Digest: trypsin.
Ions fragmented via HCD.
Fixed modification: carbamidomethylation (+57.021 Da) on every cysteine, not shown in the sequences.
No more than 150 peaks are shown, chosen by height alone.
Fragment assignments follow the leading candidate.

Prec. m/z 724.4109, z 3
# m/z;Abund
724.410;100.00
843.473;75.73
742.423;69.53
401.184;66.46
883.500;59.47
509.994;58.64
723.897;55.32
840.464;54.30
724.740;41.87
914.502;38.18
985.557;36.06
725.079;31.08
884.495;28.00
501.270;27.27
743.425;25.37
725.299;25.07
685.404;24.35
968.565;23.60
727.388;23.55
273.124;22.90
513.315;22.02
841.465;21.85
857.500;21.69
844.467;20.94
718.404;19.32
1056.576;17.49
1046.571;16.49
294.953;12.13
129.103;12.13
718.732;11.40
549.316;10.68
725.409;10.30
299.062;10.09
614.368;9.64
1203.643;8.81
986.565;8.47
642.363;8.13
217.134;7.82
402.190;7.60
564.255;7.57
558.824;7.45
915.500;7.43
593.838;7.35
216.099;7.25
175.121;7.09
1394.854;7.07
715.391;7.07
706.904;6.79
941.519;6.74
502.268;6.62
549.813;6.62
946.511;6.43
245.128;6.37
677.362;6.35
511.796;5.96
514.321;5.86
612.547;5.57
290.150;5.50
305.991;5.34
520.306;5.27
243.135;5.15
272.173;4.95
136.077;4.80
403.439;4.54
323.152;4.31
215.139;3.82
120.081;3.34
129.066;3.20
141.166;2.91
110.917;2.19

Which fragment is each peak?
120.081 = F immonium, 129.066 = internal-GA, 175.121 = y1, 216.099 = b2, 245.128 = a3, 273.124 = b3, 290.150 = internal-FAA, 401.184 = b4, 402.190 = b4 iso1, 513.315 = y5, 514.321 = y5 iso1, 549.316 = b10-H2O++, 549.813 = b10-H2O++ iso1, 593.838 = b11++, 614.368 = y6, 685.404 = y7, 715.391 = b14++, 718.404 = prec-H2O+++, 718.732 = prec-H2O+++ iso1, 724.410 = prec+++, 724.740 = prec+++ iso1, 725.079 = prec+++ iso2, 725.409 = prec+++ iso3, 727.388 = b7, 742.423 = y8, 743.425 = y8 iso1, 840.464 = b8, 841.465 = b8 iso1, 843.473 = y9, 914.502 = y10, 915.500 = y10 iso1, 941.519 = y19-NH3++, 968.565 = b9, 985.557 = y11, 986.565 = y11 iso1, 1056.576 = y12, 1203.643 = y13

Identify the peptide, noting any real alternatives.
NTGQRAVLKFAAATGATPIAGR
Est. probability: 99%